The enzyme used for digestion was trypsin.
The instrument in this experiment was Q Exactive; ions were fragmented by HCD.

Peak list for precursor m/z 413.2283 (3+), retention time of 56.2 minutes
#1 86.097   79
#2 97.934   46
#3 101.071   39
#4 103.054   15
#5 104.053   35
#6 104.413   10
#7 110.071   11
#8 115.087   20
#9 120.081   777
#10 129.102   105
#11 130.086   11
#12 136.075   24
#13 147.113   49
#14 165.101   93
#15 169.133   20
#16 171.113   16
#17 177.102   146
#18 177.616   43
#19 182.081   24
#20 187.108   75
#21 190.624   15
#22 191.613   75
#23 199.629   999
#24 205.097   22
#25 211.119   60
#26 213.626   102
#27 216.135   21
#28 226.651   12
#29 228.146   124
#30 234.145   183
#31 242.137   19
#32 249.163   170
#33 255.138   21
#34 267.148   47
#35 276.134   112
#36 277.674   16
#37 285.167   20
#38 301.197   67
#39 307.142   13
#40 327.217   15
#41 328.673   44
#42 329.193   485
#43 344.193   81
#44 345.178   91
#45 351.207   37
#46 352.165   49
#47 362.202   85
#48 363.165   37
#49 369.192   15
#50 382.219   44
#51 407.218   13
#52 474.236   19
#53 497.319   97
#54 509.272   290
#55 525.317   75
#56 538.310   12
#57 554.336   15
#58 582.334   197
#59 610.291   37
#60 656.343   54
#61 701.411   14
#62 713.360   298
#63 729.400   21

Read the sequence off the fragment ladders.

The 3+ precursor ion, m/z 413.2283, has neutral mass 1236.663 Da.

We read the y series from the C-terminus, starting from water plus a proton (19.018):
y1 147.113: +128.095 = K
y2 234.145: +87.032 = S
y3 362.202: +128.057 = Q
y4 509.272: +147.070 = F
y5 656.343: +147.071 = F
y6 713.360: +57.017 = G
Delta (MH+ - last y): 524.31 = residues not identified by this step

Take a proton (1.007) as the start and read the b series from the N-terminus:
b2 228.146: +227.139 = a gap consistent with A + R, or L/I + N, or Q + V
b3 329.193: +101.047 = T
b5 525.317: +196.124 = a gap consistent with P + V
b6 582.334: +57.017 = G
b7 729.400: +147.066 = F

Sequence with mass gaps: (227.139 Da)T(196.124 Da)GFFQSK.

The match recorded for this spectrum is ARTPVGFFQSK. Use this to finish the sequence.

227.139 = AR (calculated 227.138)
196.124 = PV (calculated 196.121)
Calculated mass 1236.662 Da; observed 1236.663 Da.

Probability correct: 99%
Fragment annotation: 101.071 imm. Q | 120.081 imm. F | 129.102 y1-H2O | 130.086 y1-NH3 | 147.113 y1 | 165.101 b3^2+ | 177.102 GF-CO internal | 205.097 GF internal | 211.119 b2-NH3 | 213.626 b4^2+ | 216.135 y2-H2O | 228.146 b2 | 234.145 y2 | 255.138 y4^2+ | 276.134 FQ internal | 301.197 a3 | 328.673 y5^2+ | 329.193 b3 | 344.193 y3-H2O | 345.178 y3-NH3 | 352.165 GFF internal | 362.202 y3 | 363.165 FQS internal | 407.218 prec-H2O^3+ | 497.319 a5 | 509.272 y4 | 525.317 b5 | 554.336 a6 | 582.334 b6 | 656.343 y5 | 701.411 a7 | 713.360 y6 | 729.400 b7